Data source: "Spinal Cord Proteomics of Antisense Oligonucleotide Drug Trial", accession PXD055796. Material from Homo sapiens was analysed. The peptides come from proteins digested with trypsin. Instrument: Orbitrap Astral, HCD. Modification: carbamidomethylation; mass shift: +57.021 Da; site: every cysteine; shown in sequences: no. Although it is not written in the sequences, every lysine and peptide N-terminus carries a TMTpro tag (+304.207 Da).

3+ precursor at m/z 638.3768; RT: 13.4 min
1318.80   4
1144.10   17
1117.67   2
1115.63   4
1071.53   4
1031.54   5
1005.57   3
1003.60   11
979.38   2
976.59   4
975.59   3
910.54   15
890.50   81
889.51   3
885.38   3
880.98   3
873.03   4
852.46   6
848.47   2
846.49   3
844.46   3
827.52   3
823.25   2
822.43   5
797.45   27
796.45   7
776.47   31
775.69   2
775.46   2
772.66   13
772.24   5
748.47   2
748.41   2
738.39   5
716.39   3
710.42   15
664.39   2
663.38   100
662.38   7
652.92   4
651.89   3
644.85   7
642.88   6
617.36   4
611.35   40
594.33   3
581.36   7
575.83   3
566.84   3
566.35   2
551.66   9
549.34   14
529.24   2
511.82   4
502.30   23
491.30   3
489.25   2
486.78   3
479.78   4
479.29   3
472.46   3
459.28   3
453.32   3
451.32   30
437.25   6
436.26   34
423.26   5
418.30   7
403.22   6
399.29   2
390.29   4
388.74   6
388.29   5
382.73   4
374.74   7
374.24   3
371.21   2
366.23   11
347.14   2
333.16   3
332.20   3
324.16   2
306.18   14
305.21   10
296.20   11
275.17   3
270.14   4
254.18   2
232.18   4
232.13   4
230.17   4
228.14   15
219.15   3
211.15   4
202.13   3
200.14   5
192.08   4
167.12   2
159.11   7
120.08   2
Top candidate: MININILSVCK
Match confidence: 99%
Modified residues: only the fixed ones | Theoretical neutral mass: 1912.1135 Da | Bonds covered: 10 of 10 | Protein match: Very-long-chain 3-oxoacyl-CoA reductase (HSD17B12, Q53GQ0) | Species: Homo sapiens | Neutral mass: 1912.109 Da | Stretches of unproven order: none
Marked peaks: 663.38: b3 | 890.50: b5 | 611.35: y2 | 436.26: b1 | 776.47: b4 | 451.32: y1 | 797.45: y4 | 228.14: int(IN) | 910.54: y5 | 710.42: y3 | 306.18: y2(2+) | 549.34: b2 | 1003.60: b6 | 305.21: whole tag | 200.14: int(IN-28) | 617.36: y8-17(2+) | 594.33: y2-17 | 975.59: a6 | 748.47: a4 | 347.14: int(SVC)